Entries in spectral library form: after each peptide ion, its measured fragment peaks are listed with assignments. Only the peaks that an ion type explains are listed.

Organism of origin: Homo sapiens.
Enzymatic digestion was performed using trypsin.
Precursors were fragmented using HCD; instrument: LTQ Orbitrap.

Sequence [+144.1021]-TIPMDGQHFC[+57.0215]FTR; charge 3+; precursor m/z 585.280
110.071 78 Imm-H
120.081 68 Imm-F
145.108 41 whole tag
175.119 30 y1
218.165 28 a1
246.160 24 b1
423.235 27 y3
434.201 52 y6 2+
583.263 64 y4
698.301 29 y11 2+
702.367 30 b5
730.333 100 y5
867.389 17 y6
Match probability: 99%